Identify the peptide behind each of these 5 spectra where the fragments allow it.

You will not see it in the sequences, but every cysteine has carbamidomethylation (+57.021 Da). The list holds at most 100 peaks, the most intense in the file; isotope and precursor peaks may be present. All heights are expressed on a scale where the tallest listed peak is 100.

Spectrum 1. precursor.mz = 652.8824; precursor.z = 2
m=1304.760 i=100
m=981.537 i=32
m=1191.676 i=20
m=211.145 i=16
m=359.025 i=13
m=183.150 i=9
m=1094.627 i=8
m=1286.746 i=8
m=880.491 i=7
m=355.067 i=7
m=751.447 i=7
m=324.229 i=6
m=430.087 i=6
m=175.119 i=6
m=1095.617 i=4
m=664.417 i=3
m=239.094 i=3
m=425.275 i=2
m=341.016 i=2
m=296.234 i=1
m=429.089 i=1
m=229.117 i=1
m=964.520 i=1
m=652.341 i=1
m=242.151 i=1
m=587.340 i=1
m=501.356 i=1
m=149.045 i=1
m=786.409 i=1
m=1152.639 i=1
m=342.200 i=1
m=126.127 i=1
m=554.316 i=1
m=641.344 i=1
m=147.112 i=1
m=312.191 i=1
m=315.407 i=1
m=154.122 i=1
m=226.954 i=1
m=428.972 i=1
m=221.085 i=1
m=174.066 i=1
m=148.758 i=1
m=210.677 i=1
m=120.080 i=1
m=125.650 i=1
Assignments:
175.119: y1 +R
981.537: y9
1094.627: y10 +I
1191.676: y11 +P
211.145: b2 +LP
324.229: b3 +I
964.520: y9-17
587.340: y11-18^2
183.150: a2
296.234: a3
1304.760: p
First choice: LPIISIASYATR [fairly confident, 85%]
Matched intensity: 71%
Bonds covered: 4 of 11
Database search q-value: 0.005

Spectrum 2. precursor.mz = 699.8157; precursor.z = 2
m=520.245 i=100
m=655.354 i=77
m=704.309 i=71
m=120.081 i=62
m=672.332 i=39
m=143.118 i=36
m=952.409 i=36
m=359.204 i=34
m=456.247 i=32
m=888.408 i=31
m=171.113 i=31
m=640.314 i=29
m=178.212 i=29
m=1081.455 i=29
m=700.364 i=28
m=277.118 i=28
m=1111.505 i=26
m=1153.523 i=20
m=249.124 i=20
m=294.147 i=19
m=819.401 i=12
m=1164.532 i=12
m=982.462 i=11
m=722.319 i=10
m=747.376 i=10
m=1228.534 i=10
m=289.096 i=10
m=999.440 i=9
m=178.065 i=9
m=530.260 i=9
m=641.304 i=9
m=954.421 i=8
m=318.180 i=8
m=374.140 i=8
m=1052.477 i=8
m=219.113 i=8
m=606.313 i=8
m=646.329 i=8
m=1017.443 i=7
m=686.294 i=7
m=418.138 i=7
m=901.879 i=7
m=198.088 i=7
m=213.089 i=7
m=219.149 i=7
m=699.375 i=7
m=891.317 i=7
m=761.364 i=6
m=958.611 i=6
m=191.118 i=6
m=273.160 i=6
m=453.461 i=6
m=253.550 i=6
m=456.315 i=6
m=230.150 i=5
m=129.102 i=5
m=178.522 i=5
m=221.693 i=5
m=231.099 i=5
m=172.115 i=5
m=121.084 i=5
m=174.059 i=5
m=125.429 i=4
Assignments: nothing assigned
First choice: unassigned

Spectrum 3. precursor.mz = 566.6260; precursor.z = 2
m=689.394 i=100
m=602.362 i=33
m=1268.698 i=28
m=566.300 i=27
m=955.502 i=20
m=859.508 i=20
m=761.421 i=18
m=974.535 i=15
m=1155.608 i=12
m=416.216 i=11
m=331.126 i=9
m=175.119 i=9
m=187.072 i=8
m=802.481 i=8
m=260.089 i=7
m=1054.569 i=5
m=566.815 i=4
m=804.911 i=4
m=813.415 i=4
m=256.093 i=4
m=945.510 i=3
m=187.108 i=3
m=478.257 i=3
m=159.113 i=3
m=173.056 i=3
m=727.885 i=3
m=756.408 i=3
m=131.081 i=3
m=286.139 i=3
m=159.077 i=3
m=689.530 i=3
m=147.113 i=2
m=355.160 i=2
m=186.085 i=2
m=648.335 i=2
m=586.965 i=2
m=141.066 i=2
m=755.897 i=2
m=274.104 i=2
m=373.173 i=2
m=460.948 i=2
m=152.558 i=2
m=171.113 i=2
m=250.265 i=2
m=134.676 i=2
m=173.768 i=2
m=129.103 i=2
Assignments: nothing assigned
First choice: unidentified

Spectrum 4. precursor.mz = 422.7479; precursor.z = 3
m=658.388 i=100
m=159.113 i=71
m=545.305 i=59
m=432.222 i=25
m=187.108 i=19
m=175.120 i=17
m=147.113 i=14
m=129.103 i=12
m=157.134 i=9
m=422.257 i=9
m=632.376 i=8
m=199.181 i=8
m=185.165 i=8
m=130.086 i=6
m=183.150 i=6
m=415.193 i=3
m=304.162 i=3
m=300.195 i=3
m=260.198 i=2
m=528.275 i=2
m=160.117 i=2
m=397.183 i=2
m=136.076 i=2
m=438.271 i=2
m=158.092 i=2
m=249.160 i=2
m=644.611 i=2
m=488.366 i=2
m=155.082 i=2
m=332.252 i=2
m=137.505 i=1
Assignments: nothing assigned
First choice: unidentified

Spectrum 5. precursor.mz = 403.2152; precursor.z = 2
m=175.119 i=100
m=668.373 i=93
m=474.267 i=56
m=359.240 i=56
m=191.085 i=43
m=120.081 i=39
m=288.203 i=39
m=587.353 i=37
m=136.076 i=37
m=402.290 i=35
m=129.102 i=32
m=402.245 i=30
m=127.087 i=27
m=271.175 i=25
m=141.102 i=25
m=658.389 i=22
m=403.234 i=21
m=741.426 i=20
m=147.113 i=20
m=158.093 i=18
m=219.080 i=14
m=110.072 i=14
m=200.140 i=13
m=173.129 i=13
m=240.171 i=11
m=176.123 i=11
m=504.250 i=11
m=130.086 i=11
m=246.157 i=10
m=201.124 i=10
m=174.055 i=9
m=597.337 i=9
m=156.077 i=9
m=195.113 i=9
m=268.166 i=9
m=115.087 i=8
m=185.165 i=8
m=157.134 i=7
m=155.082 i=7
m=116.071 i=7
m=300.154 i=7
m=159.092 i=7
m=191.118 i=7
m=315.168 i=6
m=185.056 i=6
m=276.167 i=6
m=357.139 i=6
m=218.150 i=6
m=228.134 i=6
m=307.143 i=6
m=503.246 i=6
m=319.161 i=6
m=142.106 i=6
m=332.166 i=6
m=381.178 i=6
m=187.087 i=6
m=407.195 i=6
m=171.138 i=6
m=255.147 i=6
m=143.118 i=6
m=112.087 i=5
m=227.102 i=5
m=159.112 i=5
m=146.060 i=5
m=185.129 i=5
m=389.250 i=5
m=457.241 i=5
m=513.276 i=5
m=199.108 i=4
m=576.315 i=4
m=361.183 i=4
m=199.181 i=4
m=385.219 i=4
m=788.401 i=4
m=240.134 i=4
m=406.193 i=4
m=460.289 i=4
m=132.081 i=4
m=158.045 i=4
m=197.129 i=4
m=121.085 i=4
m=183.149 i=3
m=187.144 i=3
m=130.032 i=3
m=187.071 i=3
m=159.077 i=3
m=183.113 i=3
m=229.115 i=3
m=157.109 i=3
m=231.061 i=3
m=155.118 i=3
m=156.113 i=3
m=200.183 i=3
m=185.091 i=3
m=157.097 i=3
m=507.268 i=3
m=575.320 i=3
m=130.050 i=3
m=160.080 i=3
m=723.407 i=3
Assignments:
175.119: y1 +R
288.203: y2 +L
359.240: y3 +A
474.267: y4 +D
587.353: y5 +L
658.389: y6 +A
219.080: b2 +M(ox)A
332.166: b3 +L
157.109: y1-18
158.093: y1-17
271.175: y2-17
457.241: y4-17
155.082: b2-64
268.166: b3-64
191.085: a2
300.154: internal ALD
112.087: immonium R-17
176.123: y1 13C
First choice: M(ox)ALDALR [fairly confident, 95%]
Matched intensity: 37%
Bonds covered: 6 of 6
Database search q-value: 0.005

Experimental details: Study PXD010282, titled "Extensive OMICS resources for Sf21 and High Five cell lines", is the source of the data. Species listed for the study: Spodoptera frugiperda and Trichoplusia ni. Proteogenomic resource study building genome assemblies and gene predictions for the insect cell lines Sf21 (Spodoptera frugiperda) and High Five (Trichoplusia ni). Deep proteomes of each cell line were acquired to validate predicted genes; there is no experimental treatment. Digest: trypsin. Multiply charged fragments may be listed at their singly charged m/z, since the data were charge-deconvoluted.